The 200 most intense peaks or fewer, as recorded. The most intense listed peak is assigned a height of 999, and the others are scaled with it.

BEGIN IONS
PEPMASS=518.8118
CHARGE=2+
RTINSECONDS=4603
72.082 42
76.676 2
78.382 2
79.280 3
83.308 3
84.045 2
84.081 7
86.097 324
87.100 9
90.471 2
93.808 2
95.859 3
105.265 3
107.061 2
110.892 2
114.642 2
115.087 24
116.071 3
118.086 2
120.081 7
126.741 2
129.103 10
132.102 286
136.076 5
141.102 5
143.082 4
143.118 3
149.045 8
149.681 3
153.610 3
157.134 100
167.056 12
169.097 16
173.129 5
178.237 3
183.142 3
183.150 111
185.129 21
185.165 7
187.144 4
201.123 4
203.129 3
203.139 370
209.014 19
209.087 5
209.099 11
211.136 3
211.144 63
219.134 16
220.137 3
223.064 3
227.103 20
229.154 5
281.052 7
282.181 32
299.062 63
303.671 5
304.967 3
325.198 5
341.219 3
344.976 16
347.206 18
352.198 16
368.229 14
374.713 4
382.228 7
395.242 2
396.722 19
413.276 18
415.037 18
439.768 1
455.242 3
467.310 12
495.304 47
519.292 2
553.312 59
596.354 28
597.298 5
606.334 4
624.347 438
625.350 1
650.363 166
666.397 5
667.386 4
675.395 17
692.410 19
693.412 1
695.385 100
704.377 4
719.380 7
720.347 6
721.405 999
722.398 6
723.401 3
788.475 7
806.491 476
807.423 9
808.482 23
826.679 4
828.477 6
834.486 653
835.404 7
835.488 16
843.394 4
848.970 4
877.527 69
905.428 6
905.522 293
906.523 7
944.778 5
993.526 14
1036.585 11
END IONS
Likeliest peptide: APRGLEPIAI
Certainty: confident
Close rivals: none
Elemental formula: C47H81N13O13 | Intensity explained: 85% | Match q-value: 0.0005 | Protein: Aquaporin-9 (AQP9, O43315) | Residues: 187-196 | Protein's organism: Homo sapiens | Precursor neutral mass: 1035.609 Da
Marked peaks:
imm E-18: 84.05
imm L/I: 86.10
imm L/I 13C: 87.10
y1: 132.10
a2: 141.10
b2: 169.10
int(PI-28): 183.15
y2-18: 185.13
y2: 203.14
int(PI): 211.14
int(EP): 227.10
int(PIA): 282.18
b6-18^2: 303.67
b3: 325.20
b7-18^2: 352.20
y4: 413.28
a5: 467.31
b5: 495.30
int(PRGLE): 553.31
a6: 596.35
b6-18: 606.33
b6: 624.35
b6 13C: 625.35
int(PRGLEP): 650.36
b7-17: 704.38
b7: 721.41
a8: 806.49
b8: 834.49
b8 13C: 835.49
a9: 877.53
b9: 905.52
b9 13C: 906.52

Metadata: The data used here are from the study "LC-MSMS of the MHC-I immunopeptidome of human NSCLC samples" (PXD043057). Taxon: Homo sapiens. Recorded for this sample: material: lung tumor tissue; clinical group: non-small cell lung carcinoma; extract: MHC class I immunoprecipitation (W6/32), eluted peptides. The samples were not digested with a protease. What were the spectra measured on? orbitrap.